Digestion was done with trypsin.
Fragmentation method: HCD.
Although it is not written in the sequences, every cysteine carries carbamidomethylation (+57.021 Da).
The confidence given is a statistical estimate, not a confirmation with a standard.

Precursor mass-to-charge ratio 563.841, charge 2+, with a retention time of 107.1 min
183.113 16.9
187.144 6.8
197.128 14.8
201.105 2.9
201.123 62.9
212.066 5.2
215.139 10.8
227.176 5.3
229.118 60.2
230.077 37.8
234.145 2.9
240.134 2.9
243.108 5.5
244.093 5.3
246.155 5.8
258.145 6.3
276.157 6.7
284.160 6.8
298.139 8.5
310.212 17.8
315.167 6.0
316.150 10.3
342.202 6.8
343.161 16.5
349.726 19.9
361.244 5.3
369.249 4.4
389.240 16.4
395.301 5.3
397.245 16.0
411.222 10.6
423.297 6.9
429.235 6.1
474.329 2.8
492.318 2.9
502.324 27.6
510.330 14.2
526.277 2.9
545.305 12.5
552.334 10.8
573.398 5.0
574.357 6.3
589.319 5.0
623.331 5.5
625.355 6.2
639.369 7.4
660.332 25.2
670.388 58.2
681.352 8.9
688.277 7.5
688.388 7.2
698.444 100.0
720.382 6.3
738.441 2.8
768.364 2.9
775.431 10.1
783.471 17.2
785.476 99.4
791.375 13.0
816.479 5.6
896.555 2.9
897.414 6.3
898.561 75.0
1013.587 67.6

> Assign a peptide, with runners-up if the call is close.
IDISPVLLQ[+0.9840]K
Confidence: 99%

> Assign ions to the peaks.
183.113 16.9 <unknown>
187.144 6.8 <unknown>
197.128 14.8 <internal-PV>
201.105 2.9 <unknown>
201.123 62.9 <a2>
212.066 5.2 <unknown>
215.139 10.8 <unknown>
227.176 5.3 <internal-LL>
229.118 60.2 <b2>
230.077 37.8 <unknown>
234.145 2.9 <unknown>
240.134 2.9 <unknown>
243.108 5.5 <unknown>
244.093 5.3 <unknown>
246.155 5.8 <unknown>
258.145 6.3 <y2-H2O>
276.157 6.7 <y2>
284.160 6.8 <internal-SPV>
298.139 8.5 <internal-DIS-H2O>
310.212 17.8 <internal-PVL>
315.167 6.0 <unknown>
316.150 10.3 <internal-DIS>
342.202 6.8 <b3>
343.161 16.5 <unknown>
349.726 19.9 <y6^2+>
361.244 5.3 <unknown>
369.249 4.4 <unknown>
389.240 16.4 <y3>
395.301 5.3 <unknown>
397.245 16.0 <internal-ISPV>
411.222 10.6 <b4-H2O>
423.297 6.9 <internal-PVLL>
429.235 6.1 <b4>
474.329 2.8 <unknown>
492.318 2.9 <unknown>
502.324 27.6 <y4>
510.330 14.2 <unknown>
526.277 2.9 <unknown>
545.305 12.5 <unknown>
552.334 10.8 <unknown>
573.398 5.0 <unknown>
574.357 6.3 <unknown>
589.319 5.0 <unknown>
623.331 5.5 <unknown>
625.355 6.2 <b6>
639.369 7.4 <unknown>
660.332 25.2 <unknown>
670.388 58.2 <unknown>
681.352 8.9 <unknown>
688.277 7.5 <unknown>
688.388 7.2 <unknown>
698.444 100.0 <y6>
720.382 6.3 <unknown>
738.441 2.8 <b7>
768.364 2.9 <unknown>
775.431 10.1 <unknown>
783.471 17.2 <unknown>
785.476 99.4 <y7>
791.375 13.0 <unknown>
816.479 5.6 <unknown>
896.555 2.9 <unknown>
897.414 6.3 <unknown>
898.561 75.0 <y8>
1013.587 67.6 <y9>

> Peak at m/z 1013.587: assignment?
The identity of the m/z 1013.587 peak is y9: the last 9 residues (DISPVLLQK), charge 1+.

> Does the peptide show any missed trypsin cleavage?
Count: 0.

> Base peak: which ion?
m/z 698.444: y6, the last 6 residues (PVLLQK), charge 1+.